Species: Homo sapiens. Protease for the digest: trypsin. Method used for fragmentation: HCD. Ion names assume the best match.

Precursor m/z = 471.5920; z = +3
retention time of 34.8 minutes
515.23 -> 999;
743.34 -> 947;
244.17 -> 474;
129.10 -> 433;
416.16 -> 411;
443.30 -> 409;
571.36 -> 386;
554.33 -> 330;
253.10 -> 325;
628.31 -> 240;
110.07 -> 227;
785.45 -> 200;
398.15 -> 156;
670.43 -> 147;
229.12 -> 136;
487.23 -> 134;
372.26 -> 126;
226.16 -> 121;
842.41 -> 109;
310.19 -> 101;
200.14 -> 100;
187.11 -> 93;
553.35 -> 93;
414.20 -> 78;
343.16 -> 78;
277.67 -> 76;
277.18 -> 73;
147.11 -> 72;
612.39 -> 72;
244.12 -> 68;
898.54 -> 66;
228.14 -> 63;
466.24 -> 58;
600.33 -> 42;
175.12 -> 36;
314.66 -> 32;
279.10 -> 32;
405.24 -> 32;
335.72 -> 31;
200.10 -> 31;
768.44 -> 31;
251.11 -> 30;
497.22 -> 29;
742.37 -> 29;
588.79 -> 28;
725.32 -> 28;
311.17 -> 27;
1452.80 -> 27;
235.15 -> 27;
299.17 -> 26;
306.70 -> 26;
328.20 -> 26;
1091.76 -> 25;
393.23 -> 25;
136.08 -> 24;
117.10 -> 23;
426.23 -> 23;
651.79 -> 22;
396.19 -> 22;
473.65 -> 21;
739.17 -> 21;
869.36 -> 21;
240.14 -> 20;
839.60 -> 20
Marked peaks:
imm(H)	110.07
y1-H2O	129.10
imm(Y)	136.08
y1	147.11
internal QA	200.10
internal AK	200.14
y2-H2O	226.16
internal VQ	228.14
internal LN[Deamidated]	229.12
y2	244.17
internal DY-CO	251.11
b2	253.10
y5-NH3++	277.67
internal DY	279.10
internal VQA	299.17
b5++	314.66
y6++	335.72
internal N[Deamidated]VQ	343.16
y3	372.26
y7++	393.23
b3-H2O	398.15
internal N[Deamidated]VQA	414.20
b3	416.16
y4	443.30
a4	487.23
b4-H2O	497.22
b4	515.23
y5-NH3	554.33
y5	571.36
b5	628.31
y6	670.43
b6-H2O	725.32
b6	743.34
y7	785.45
b7	842.41
y8	898.54
Sequence: HDYVLN[Deamidated]VQAKPK - secure
Elemental formula: C64H101N17O19
Calculated monoisotopic mass: 1411.7460 Da
Explained intensity: 87%
Protein match: Carbonic anhydrase 5B, mitochondrial (CA5B, Q9Y2D0)
Protein's organism: Homo sapiens
Order taken from the database: H1-D2